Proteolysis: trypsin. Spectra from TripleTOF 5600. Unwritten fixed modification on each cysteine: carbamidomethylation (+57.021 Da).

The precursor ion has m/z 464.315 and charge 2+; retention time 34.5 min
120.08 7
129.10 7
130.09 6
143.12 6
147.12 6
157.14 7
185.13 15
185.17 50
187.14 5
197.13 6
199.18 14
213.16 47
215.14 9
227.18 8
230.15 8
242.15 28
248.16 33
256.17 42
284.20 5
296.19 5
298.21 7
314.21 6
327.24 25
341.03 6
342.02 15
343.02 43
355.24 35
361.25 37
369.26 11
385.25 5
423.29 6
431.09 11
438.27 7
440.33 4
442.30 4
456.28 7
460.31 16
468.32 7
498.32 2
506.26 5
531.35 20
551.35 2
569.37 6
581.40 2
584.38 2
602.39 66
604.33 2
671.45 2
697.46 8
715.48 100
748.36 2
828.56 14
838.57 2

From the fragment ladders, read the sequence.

The precursor at m/z 464.315 with charge 2+ has a neutral mass of 926.615 Da.

Reading from the C-terminal end, the y series starts at water plus a proton (19.018):
y1 147.12: +128.10 = K
y2 248.16: +101.04 = T
y3 361.25: +113.09 = L/I
y4 460.31: +99.06 = V
y5 531.35: +71.04 = A
y6 602.39: +71.04 = A
y7 715.48: +113.09 = L/I
y8 828.56: +113.08 = L/I
MH+ exceeds the last y ion by 99.06, corresponding to V

The b ladder begins at 1.007 (a proton) and is read from the N-terminus:
b2 213.16: +212.15 = a gap that fits L/I + V (order open)
b? 468.32: +255.16 = a gap that fits R + V (order open)

The peptide assignment is VLIAAVLTK, for which the calculated mass is 926.616 Da. Telling L from I takes more than these masses.

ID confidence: 0.99
Interpreted peaks:
| m/z | ion |
|---|---|
| 129.10 | y_1-H2O |
| 130.09 | y_1-NH3 |
| 147.12 | y_1 |
| 157.14 | IA-CO internal |
| 185.13 | IA internal |
| 185.17 | a_2 |
| 187.14 | LT-CO internal |
| 197.13 | LT-H2O internal |
| 199.18 | LI-CO internal |
| 213.16 | b_2 |
| 215.14 | LT internal |
| 227.18 | LI internal |
| 230.15 | y_2-H2O |
| 242.15 | AAV internal |
| 248.16 | y_2 |
| 256.17 | IAA internal |
| 284.20 | AVL internal |
| 298.21 | LIA internal |
| 314.21 | VLT internal |
| 355.24 | IAAV internal |
| 361.25 | y_3 |
| 385.25 | AVLT internal |
| 440.33 | a_5 |
| 442.30 | y_4-H2O |
| 460.31 | y_4 |
| 468.32 | b_5 |
| 531.35 | y_5 |
| 584.38 | y_6-H2O |
| 602.39 | y_6 |
| 697.46 | y_7-H2O |
| 715.48 | y_7 |
| 828.56 | y_8 |